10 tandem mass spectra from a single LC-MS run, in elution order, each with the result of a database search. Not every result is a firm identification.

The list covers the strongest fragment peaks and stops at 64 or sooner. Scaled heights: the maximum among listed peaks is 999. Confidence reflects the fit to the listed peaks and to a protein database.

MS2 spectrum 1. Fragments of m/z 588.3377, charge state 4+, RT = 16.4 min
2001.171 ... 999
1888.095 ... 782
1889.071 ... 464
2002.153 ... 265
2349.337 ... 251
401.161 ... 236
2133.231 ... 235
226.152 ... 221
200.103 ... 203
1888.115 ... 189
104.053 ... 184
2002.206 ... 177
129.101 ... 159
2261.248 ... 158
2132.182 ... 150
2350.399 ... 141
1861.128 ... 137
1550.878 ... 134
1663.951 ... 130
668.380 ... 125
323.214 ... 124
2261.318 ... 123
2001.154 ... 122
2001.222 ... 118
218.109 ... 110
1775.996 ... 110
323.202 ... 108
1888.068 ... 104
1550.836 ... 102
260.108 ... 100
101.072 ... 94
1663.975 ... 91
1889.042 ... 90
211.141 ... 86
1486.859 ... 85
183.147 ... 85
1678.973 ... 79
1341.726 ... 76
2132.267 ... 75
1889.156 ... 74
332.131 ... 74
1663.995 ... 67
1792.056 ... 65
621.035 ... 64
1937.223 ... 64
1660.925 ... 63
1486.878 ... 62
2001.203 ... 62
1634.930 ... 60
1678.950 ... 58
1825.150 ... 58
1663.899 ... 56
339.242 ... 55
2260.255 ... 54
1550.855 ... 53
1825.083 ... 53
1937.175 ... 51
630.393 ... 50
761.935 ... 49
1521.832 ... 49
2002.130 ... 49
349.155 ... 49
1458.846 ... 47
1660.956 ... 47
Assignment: LPKPPKPVSKM(+15.99)RMATPLLMQA [possible]; LPKPPKPVSKMRM(+15.99)ATPLLMQA [possible]
These differ only in where the modification sits.
Source protein: HLA class II histocompatibility antigen gamma chain (CD74, P04233)
Matched peaks under the best match: immonium Q 101.072, immonium M 104.053, a2 183.147, y2-18 200.103, b2 211.141, y2 218.109, int(PKP) 323.202, y3-17 332.131, b3 339.242, y3 349.155, b15-18 1660.925, b15 1678.950, b16 1775.996, b17-64 1825.083, b17 1889.071, b18 2002.153, b19 2133.231, b20 2261.248

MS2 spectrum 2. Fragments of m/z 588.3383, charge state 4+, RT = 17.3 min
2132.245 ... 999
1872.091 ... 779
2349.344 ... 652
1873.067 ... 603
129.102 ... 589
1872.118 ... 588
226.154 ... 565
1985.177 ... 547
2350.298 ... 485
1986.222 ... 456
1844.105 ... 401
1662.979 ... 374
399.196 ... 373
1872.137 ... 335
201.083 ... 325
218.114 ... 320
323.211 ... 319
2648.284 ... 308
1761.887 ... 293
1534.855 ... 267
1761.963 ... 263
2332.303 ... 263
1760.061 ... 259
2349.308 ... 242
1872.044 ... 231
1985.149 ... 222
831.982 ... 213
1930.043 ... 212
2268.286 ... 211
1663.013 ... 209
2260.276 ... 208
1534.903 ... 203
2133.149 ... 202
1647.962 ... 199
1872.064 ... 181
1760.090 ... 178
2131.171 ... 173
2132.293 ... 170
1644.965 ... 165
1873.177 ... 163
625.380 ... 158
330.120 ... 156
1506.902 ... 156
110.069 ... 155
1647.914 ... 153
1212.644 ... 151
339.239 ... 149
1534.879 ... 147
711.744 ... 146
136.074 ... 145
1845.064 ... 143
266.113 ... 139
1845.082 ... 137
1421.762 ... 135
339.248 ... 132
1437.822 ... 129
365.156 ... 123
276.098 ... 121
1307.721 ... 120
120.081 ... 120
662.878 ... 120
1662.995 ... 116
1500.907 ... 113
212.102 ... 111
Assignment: LPKPPKPVSKMRMATPLLM(+15.99)QA [probable]
Calculated monoisotopic mass: 2349.3099 Da
Explained intensity: 23%
Bonds covered: 6 of 20
Source protein: HLA class II histocompatibility antigen gamma chain (CD74, P04233)
Matched peaks: y2-17 201.083, y2 218.114, b3 339.239, y3 365.156, b19(3+) 711.744, b15(2+) 831.982, b15-18 1644.965, b15 1662.979, b16 1760.061, a17 1845.082, b17 1873.067, b18 1986.222, b19 2133.149, precursor 2350.298

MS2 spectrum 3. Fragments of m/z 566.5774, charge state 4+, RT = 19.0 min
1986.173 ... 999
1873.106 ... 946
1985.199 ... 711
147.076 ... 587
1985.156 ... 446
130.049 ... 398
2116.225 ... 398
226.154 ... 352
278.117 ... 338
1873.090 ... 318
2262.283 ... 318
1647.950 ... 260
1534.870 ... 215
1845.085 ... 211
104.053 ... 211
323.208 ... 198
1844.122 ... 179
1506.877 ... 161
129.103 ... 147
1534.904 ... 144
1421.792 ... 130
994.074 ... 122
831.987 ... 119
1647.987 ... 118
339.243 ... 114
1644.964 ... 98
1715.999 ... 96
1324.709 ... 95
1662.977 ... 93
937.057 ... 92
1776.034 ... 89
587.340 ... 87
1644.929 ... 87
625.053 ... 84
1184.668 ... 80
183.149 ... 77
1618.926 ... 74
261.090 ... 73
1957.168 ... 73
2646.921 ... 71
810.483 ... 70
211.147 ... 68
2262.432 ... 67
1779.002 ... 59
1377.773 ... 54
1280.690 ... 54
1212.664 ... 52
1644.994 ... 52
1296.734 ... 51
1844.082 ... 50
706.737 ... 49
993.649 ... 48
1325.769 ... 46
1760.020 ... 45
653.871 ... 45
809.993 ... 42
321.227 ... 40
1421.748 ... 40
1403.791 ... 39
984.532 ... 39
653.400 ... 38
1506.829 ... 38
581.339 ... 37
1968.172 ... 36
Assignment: LPKPPKPVSKMRMATPLLMQ [probable]
Calculated monoisotopic mass: 2262.2778 Da
Explained intensity: 38%
Bonds covered: 7 of 19
Source protein: HLA class II histocompatibility antigen gamma chain (CD74, P04233)
Matched peaks: immonium M 104.053, y1-17 130.049, y1 147.076, a2 183.149, b2 211.147, y2-17 261.090, y2 278.117, b3-18 321.227, int(PKP) 323.208, b3 339.243, b16(3+) 587.340, b17(3+) 625.053, b15(2+) 831.987, b17(2+) 937.057, b15-18 1644.929, b15 1662.977, b16 1760.020, b17 1873.090, b18-18 1968.172, b18 1986.173

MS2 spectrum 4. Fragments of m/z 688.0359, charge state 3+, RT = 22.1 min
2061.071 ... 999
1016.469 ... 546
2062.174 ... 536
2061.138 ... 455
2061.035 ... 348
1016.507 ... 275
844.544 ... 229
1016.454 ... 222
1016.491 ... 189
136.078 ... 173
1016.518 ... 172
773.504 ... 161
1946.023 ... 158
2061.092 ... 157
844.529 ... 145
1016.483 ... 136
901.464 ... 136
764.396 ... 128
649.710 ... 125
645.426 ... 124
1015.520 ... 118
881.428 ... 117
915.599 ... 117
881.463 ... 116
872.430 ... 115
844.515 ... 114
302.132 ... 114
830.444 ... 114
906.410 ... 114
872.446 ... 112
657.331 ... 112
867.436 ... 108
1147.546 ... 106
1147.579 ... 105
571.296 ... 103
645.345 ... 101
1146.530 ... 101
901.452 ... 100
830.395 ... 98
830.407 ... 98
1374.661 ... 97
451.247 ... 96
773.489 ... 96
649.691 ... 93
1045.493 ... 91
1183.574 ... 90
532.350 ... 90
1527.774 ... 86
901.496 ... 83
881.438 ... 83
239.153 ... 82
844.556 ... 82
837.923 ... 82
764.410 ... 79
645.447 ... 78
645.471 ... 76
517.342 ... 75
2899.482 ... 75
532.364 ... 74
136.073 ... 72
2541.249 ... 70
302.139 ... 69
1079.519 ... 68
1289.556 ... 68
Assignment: DLRSWTAADMAAQITKRK [probable]
Calculated monoisotopic mass: 2061.0789 Da
Explained intensity: 15%
Bonds covered: 9 of 17
Matched peaks: b8(2+) 451.247, y4 532.350, y5 645.447, y17(3+) 649.691, y6 773.504, b7 830.407, y15-18(2+) 830.444, y7 844.529, b8 901.452, y8 915.599, b9 1016.483, b10 1147.546, b12 1289.556

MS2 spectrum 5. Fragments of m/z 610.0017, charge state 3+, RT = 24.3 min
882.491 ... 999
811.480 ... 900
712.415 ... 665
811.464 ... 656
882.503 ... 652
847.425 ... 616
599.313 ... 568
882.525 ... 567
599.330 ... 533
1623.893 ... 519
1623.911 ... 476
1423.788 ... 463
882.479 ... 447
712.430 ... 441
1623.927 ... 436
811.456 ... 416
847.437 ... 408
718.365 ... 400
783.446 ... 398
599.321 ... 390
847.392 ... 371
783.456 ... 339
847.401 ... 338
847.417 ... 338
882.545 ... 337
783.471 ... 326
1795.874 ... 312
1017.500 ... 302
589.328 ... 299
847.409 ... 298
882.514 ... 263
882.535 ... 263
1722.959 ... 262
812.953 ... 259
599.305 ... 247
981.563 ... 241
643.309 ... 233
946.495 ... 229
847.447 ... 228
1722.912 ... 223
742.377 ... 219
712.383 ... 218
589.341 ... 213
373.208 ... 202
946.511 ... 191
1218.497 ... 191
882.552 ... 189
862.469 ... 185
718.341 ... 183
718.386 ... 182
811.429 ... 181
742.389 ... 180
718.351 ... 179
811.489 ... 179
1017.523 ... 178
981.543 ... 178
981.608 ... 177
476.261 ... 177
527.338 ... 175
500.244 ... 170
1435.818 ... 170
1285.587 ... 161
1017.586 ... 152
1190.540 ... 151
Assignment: VVREDLVAVEEIRDVS [confident]
Calculated monoisotopic mass: 1826.9738 Da
Explained intensity: 25%
Bonds covered: 10 of 15
Source protein: Integral membrane protein 2A (ITM2A, O43736)
Matched peaks: y4 476.261, y9-18(2+) 500.244, y5 589.328, b5 599.313, b6 712.383, y6 718.365, a7 783.471, b7 811.464, y7 847.417, b8 882.503, y8 946.495, b9 981.563, y9 1017.523, b14 1623.893, b15 1722.959

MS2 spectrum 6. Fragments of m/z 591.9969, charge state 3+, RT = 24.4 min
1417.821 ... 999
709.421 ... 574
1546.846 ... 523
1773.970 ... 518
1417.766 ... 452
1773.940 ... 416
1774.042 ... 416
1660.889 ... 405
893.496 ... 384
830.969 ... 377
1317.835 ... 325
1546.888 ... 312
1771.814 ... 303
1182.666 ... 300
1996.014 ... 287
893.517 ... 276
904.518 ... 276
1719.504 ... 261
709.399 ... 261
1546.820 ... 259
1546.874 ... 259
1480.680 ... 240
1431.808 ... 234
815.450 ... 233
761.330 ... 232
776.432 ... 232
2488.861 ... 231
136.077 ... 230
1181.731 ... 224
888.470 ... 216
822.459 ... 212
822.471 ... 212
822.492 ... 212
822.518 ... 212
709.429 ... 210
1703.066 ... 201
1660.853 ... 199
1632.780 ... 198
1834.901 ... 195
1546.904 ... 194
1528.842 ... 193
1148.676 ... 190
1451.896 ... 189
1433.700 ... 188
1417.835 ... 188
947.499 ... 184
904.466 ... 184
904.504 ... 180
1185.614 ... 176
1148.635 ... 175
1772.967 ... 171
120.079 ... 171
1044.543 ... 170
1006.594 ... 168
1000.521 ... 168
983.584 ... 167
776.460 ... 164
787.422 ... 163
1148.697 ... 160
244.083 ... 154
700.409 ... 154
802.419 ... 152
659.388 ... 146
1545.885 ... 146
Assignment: INEPTAAAIAYGLDKKV [confident]
Calculated monoisotopic mass: 1772.9672 Da
Explained intensity: 30%
Bonds covered: 9 of 16
Source protein: Heat shock cognate 71 kDa protein (HSPA8, P11142)
Matched peaks: immonium Y 136.077, y6 659.388, y14-18(2+) 700.409, y14(2+) 709.399, y16-17(2+) 822.459, y7 822.471, y16(2+) 830.969, y8 893.517, y9 1006.594, y11 1148.676, y14 1417.821, b15 1528.842, y15 1546.846, y16 1660.889, precursor 1773.970

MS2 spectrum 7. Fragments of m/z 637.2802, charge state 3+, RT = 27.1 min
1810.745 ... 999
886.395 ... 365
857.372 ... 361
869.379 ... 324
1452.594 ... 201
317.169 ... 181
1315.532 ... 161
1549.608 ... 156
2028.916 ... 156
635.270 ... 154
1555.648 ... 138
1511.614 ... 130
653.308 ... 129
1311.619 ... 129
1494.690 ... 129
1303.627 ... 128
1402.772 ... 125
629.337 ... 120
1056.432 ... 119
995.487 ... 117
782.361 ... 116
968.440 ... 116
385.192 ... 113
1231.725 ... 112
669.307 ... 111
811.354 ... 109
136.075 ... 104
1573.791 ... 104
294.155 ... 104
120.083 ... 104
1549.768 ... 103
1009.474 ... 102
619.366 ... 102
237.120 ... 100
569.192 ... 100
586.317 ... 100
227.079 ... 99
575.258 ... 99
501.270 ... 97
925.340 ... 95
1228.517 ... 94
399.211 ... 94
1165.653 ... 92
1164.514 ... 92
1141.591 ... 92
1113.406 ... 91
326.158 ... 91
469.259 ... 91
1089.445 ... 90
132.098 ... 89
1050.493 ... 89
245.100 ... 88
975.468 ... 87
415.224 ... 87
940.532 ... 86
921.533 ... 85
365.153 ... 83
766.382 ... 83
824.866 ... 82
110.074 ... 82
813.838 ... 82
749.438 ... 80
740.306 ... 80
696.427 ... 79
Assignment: VPSAEDFYDCRVEHWG [confident]
Calculated monoisotopic mass: 1908.8101 Da
Explained intensity: 38%
Bonds covered: 9 of 15
Source protein: HLA class II histocompatibility antigen, DP alpha 1 chain (HLA-DPA1, P20036)
Matched peaks: immonium H 110.074, immonium F 120.083, immonium Y 136.075, y6-17 766.382, y13(2+) 813.838, b14(2+) 824.866, y14(2+) 857.372, y7-17 869.379, y7 886.395, y9 1164.514, y10 1311.619, b13-17 1494.690, b13 1511.614, y12 1555.648, y15 1810.745

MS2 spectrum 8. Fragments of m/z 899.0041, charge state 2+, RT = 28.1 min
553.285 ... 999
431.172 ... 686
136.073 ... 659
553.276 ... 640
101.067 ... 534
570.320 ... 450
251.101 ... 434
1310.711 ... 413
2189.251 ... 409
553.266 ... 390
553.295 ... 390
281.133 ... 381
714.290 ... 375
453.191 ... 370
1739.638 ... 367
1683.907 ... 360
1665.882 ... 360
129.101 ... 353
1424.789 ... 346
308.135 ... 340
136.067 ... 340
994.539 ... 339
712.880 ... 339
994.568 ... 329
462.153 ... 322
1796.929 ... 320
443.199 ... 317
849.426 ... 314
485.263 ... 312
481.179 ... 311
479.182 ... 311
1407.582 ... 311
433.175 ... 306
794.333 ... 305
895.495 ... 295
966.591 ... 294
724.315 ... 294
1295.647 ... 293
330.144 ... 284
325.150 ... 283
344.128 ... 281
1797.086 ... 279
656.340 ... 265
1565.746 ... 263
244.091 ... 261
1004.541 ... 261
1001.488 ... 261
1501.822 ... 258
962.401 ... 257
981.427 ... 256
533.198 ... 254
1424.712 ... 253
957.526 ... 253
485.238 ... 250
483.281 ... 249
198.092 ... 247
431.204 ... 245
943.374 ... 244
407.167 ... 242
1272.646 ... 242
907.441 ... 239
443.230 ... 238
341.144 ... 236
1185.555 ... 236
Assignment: (-17.03)-QGRLDKLTVTSQNLQL [probable]
Calculated monoisotopic mass: 1795.9792 Da
Explained intensity: 15%
Bonds covered: 7 of 15
Source protein: HLA class II histocompatibility antigen gamma chain (CD74, P04233)
Matched peaks: b3-17 308.135, b3 325.150, b5 553.276, b13(2+) 712.880, b8 895.495, b9 994.568, b12 1310.711, b13 1424.712, b15 1665.882

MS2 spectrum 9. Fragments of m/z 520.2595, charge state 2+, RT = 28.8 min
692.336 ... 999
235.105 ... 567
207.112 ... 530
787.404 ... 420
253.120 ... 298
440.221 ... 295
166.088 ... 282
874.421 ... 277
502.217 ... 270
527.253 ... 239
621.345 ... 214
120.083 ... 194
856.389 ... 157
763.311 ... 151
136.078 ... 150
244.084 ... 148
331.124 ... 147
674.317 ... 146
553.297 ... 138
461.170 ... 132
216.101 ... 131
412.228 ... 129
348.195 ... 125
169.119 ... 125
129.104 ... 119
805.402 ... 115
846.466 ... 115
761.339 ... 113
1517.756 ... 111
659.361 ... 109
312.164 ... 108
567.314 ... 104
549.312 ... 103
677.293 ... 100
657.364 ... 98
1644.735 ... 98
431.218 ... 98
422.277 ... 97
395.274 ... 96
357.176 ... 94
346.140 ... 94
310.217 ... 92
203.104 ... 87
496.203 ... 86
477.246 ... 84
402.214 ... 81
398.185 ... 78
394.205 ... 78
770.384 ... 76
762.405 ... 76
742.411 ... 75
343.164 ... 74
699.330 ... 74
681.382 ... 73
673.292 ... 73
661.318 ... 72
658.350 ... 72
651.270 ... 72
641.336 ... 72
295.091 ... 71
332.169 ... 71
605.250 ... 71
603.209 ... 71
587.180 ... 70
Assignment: AYLPVNESF [probable]
Calculated monoisotopic mass: 1038.5022 Da
Explained intensity: 55%
Bonds covered: 6 of 8
Source protein: Elongation factor 2 (EEF2, P13639)
Matched peaks: immonium F 120.083, immonium Y 136.078, y1 166.088, a2 207.112, b2 235.105, y2 253.120, int(LPV) 310.217, int(NES) 331.124, int(VNE) 343.164, b3 348.195, int(PVNE) 440.221, y4 496.203, int(PVNES) 527.253, b6-17 641.336, b6 658.350, y6-18 674.317, y6 692.336, b7-17 770.384, b7 787.404, y7 805.402, b8-18 856.389, b8 874.421

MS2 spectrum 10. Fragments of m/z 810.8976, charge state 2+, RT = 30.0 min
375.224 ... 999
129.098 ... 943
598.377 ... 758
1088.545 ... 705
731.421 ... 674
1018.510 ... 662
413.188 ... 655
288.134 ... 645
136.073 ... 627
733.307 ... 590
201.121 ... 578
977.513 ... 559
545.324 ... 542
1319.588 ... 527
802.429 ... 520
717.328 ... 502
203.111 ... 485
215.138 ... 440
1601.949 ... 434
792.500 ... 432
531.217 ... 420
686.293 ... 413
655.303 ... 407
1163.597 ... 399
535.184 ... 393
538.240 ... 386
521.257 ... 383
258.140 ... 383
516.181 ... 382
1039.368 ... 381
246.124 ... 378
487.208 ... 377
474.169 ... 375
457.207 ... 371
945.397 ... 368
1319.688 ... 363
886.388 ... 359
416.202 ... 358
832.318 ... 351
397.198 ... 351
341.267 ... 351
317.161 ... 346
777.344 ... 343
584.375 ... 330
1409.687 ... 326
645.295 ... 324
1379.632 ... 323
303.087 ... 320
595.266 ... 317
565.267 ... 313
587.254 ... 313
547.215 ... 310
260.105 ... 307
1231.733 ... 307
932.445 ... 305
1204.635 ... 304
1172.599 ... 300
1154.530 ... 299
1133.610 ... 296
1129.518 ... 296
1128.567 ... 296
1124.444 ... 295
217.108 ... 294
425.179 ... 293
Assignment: STLDDATDAWGIKVE [probable]
Calculated monoisotopic mass: 1619.7679 Da
Explained intensity: 16%
Bonds covered: 6 of 14
Source protein: Stomatin (STOM, P27105)
Matched peaks: y3 375.224, y5 545.324, b7-18 686.293, y6 731.421, y7 802.429, y9 1018.510, y12 1319.588

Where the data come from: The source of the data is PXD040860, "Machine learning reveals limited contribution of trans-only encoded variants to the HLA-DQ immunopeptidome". Origin (species): Homo sapiens. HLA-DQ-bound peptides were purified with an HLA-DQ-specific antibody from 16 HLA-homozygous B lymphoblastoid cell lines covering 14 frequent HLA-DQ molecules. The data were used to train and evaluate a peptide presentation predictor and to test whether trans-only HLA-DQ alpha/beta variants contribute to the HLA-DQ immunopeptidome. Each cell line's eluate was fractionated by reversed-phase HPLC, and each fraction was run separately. Recorded for this sample: run type: fraction series; strain: IHW09075; material: HLA-homozygous B lymphoblastoid cells; medium: RPMI with 15% fetal bovine serum and sodium pyruvate; extract: HLA-DQ-bound peptides (SPVL3 antibody affinity eluate); fraction: RP-HPLC fraction 22. A protease was not used on the sample before the peptides were measured. These spectra were measured on TripleTOF 5600.